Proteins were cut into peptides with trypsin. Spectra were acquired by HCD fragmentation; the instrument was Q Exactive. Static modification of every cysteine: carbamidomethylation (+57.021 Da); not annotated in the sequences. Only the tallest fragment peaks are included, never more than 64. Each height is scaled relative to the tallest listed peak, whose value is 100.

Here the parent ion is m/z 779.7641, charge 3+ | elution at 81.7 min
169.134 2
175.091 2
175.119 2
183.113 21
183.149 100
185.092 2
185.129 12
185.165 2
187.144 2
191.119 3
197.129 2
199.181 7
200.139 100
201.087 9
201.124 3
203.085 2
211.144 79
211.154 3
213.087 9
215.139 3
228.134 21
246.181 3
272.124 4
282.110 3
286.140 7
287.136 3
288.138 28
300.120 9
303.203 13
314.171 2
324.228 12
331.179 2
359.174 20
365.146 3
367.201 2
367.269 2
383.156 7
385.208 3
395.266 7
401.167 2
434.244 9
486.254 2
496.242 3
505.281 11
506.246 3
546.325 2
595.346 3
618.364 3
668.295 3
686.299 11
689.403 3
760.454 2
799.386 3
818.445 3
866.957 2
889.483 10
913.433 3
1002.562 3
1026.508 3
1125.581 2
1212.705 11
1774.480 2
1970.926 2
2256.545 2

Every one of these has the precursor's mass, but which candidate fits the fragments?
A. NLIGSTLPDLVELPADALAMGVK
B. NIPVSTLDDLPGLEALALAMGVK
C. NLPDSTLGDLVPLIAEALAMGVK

Option: C; peptide: NLPDSTLGDLVPLIAEALAMGVK.

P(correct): 99%
Ion assignments: 200.14: a2, 228.13: b2, 246.18: y2, 272.12: internal AEA, 282.11: internal PDS-H2O, 286.14: internal LGD, 288.14: internal MGV, 300.12: internal PDS, 303.20: y3, 314.17: internal IAE, 324.23: internal PLI, 359.17: internal AMGV, 385.21: internal GDLV, 395.27: internal PLIA, 401.17: internal PDST, 434.24: y4, 505.28: y5, 595.35: internal PLIAEA, 618.36: y6, 689.40: y7, 818.45: y8, 889.48: y9, 913.43: b9, 1002.56: y10, 1026.51: b10, 1125.58: b11, 1212.71: y12